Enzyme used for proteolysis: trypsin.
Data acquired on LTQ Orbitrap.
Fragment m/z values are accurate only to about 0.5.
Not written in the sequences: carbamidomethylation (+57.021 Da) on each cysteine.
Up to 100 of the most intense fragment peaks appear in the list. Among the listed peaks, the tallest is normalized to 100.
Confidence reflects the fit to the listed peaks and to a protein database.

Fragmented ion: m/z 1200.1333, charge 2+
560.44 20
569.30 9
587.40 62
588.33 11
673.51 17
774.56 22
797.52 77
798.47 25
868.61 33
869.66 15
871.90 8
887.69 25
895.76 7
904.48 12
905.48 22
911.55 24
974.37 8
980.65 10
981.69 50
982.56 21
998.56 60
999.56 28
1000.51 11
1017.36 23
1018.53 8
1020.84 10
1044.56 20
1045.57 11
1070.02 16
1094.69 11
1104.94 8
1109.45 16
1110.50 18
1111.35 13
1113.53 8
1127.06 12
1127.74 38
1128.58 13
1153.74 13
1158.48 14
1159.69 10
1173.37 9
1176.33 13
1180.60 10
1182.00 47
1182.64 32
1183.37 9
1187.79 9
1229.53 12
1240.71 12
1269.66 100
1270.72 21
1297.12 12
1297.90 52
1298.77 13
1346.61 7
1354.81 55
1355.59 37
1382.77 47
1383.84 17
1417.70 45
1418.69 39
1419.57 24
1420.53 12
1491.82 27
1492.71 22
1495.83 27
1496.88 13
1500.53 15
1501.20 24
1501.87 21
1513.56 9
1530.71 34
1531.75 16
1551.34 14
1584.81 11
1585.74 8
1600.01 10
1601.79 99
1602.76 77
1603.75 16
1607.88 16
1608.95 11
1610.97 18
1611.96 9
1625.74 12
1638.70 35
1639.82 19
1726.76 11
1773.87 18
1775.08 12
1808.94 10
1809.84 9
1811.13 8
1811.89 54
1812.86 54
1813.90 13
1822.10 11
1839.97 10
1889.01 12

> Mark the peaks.
1269.66 y12 | 998.56 y9 | 1382.77 y13 | 1127.74 y10 | 1495.83 y14 | 887.69 y16^2 | 911.55 y8 | 774.56 y7 | 1270.72 y12 13C | 560.44 y5 | 1610.97 y15 | 1773.87 y16 | 1383.84 y13 13C | 673.51 y6 | 1607.88 b15-H2O | 1496.88 y14 13C | 1128.58 y10 13C | 1625.74 b15 | 904.48 b8 | 1889.01 y17 | 1726.76 b16 | 1608.95 b15-H2O 13C | 1180.60 y11-H2O | 1839.97 b17 | 1611.96 y15 13C | 1113.53 b10-NH3

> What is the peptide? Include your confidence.
VINALDYDIIAAESHTISQAVR [99%]

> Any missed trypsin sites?
The peptide contains none.

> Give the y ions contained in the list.
y5, y6, y7, y8, y9, y10, y12, y13, y14, y15, y16 and y17.

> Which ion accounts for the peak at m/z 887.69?
For m/z 887.69, the assignment is y16^2: the last 16 residues (YDIIAAESHTISQAVR), charge 2+.

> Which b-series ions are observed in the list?
b8, b15, b16 and b17.